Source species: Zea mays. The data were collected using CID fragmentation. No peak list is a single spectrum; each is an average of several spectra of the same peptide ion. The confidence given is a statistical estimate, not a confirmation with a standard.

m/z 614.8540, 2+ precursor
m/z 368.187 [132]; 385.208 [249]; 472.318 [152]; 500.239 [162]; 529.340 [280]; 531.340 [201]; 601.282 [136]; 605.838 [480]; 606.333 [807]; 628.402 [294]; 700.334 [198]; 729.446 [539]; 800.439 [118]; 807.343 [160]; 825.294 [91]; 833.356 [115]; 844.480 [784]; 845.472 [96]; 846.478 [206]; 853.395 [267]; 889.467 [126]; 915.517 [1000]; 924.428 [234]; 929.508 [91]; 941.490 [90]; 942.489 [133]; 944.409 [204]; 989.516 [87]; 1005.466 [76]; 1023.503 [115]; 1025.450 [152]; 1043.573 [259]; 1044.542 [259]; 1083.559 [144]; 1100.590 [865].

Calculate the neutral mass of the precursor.
The m/z less the proton mass (1.00728), all multiplied by 2, is 1227.693 Da.

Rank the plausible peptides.
KGQADTVGIALR
Reliability: secure

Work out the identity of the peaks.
{"y4": 472.318, "y5 +G": 529.340, "y6 +V": 628.402, "y7 +T": 729.446, "y8 +D": 844.480, "y9 +A": 915.517, "y10 +Q": 1043.573, "y11 +G": 1100.590, "b4": 385.208, "b5 +D": 500.239, "b6 +T": 601.282, "b10": 941.490, "y11-NH3": 1083.559, "b4-NH3": 368.187, "prec-H2O(2+)": 605.838, "prec-NH3(2+)": 606.333, "y8+i": 845.472}

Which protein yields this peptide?
DNA-directed RNA polymerase subunit alpha (rpoA, P09562), residues 39 to 50.

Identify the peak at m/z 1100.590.
That peak, m/z 1100.590, is y11: the last 11 residues (GQADTVGIALR), charge 1+.

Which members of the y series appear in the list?
y4, y5, y6, y7, y8, y9, y10 and y11.